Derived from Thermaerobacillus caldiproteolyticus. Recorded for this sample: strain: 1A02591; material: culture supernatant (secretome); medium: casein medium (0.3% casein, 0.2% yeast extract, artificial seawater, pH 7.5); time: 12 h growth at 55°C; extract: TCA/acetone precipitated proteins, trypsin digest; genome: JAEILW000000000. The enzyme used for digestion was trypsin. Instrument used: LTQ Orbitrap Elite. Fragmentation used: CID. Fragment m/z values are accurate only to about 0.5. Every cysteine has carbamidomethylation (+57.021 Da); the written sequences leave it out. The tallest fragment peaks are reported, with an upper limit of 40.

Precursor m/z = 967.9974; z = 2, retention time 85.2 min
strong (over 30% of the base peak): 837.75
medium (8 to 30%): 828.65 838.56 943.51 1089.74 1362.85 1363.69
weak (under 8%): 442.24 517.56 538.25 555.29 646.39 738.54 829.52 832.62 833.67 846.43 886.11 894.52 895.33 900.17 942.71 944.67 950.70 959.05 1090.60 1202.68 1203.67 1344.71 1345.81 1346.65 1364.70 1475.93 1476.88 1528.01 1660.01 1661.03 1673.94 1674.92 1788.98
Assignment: FNPTICLEQSVEKLEK [very strong]
PTMs: only the fixed ones
Molecular formula: C85H139N21O28S
Calculated monoisotopic mass: 1933.9819 Da
Mass error: -0.9 ppm
Bonds covered: 11 of 15
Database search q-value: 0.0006
Protein: Ferredoxin--NADP reductase (HNR31_002408, A0A7W0BZ34)
Precursor neutral mass: 1933.980 Da
Residues whose order the peaks leave open: P3-T4, E8-Q9, S10-V11, K13-L14
Marked peaks: 837.75 y14 2+ | 1362.85 y11 | 1363.69 y11 13C | 828.65 b7-H2O or y14-H2O 2+ | 943.51 y8-NH3 | 1089.74 y9 | 832.62 y7 | 1202.68 y10 | 1475.93 y12 | 1090.60 y9 13C | 646.39 y5 | 1203.67 y10 13C | 517.56 y4 | 1476.88 y12 13C | 894.52 y15 2+ | 1673.94 y14 | 1345.81 y11-NH3 | 1674.92 y14 13C | 846.43 b7 | 944.67 y8-NH3 13C | 1346.65 y11-NH3 13C | 738.54 y12 2+ | 555.29 b5-H2O | 1661.03 b14 13C | 442.24 b4-H2O | 1788.98 b15 | 1660.01 b14 | 959.05 precursor-H2O 2+ | 833.67 y7 13C | 1344.71 y11-H2O | 942.71 y8-H2O